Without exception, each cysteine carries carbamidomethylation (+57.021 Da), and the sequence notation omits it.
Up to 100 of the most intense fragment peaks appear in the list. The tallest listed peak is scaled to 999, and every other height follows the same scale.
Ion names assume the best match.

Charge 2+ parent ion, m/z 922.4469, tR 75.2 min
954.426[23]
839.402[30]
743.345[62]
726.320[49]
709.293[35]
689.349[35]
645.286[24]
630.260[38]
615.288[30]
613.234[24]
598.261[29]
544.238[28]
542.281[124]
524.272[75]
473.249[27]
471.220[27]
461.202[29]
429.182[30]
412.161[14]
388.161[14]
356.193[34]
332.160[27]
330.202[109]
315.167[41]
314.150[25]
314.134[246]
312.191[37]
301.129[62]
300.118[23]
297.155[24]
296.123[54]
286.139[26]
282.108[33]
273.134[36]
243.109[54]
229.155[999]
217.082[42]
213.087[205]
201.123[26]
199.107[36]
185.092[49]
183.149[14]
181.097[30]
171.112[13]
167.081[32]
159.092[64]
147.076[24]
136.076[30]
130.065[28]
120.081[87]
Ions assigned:
- y_2+, 229.155
- int. PDT, 314.134
- int. DP, 213.087
- y_5+, 542.281
- y_3+, 330.202
- Imm-F, 120.081
- y_5-H2O+, 524.272
- Imm-W, 159.092
- b_6+, 743.345
- int. NW, 301.129
- int. NQ, 243.109
- int. PDT-H2O, 296.123
- int. PS, 185.092
- b_6-NH3+, 726.320
- int. DT, 217.082
- b_3+, 315.167
- y_3-H2O+, 312.191
- int. NW-CO, 273.134
- int. TP, 199.107
- y_6+, 689.349
- int. NQI, 356.193
- int. DPS-H2O, 282.108
- int. PS-H2O, 167.081
- b_7-NH3+, 839.402
- int. TP-H2O, 181.097
- b_5+, 615.288
- b_5-NH3+, 598.261
- int. FPDT, 461.202
- int. PSFPD, 544.238
- int. NQID, 471.220
- int. PSF, 332.160
- b_2+, 201.123
- int. PSF-H2O, 314.150
- int. PSFPDT, 645.286
- b_3-H2O+, 297.155
- b_8-NH3+, 954.426
- int. DPS, 300.118
- int. SNW, 388.161
- int. TP-CO, 171.112
Best hit: ISNWNQIDPSFPDTPL
Conf.: 99%
PTMs: none | Theoretical neutral mass: 1842.8788 Da | Precursor mass error: +0.2 ppm | Intensity explained: 91% | Bond coverage: 8 of 15 | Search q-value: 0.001 | Protein: Phosphate-binding protein (Synpcc7942_2444, Q31KE5) | Location: 153-168 | Organism: Synechococcus elongatus

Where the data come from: Sample species: Synechococcus elongatus PCC 7942 = FACHB-805. Recorded for this sample: strain: PCC 7942; material: isolated thylakoid membranes; genotype: wild type; medium: BG11; treatment: growth light (40 µmol photons m-2 s-1); time: 14 days. The protein sample was treated with trypsin for digestion. What were the spectra measured on? Q Exactive.